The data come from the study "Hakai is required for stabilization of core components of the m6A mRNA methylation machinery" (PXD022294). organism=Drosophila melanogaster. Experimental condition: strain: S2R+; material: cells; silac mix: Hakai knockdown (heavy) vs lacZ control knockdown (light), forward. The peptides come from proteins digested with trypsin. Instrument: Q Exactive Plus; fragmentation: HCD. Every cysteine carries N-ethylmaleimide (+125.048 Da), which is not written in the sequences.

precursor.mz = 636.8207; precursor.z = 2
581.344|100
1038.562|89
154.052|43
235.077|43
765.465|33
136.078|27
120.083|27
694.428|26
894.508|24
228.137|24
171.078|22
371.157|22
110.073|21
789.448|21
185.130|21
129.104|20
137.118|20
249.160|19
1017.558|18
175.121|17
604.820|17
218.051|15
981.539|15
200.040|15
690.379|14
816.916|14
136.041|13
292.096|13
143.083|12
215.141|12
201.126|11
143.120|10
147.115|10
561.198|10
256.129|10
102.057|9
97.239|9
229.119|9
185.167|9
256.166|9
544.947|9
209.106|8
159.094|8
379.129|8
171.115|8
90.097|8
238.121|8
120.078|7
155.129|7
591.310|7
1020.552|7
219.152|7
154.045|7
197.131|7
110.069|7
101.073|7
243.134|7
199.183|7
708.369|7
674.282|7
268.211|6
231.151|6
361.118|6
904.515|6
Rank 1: SM(+15.99)GSEALPLWR(+10.01) (prob. 99%)
Modified residues: oxidation on M2 and a heavy SILAC label on R11
Elemental formula: C49[13C]6H87N11[15N]4O17S
Monoisotopic mass: 1271.6208 Da
Mass error: +4.8 ppm
Intensity explained: 43%
Backbone bonds with an ion: 7 of 10
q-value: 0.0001
Species: Drosophila melanogaster
Neutral mass: 1271.627 Da
Order not shown by the fragments: S1-M2, P8-W10
What each peak is: 159.094 Imm-W, 171.078 b2-CH4SO, 185.130 y1, 235.077 b2, 292.096 b3, 361.118 b4-H2O, 379.129 b4, 561.198 b6-H2O, 581.344 y4, 604.820 precursor-CH4SO²⁺, 674.282 b7-H2O, 694.428 y5, 765.465 y6, 894.508 y7, 981.539 y8, 1020.552 y9-H2O, 1038.562 y9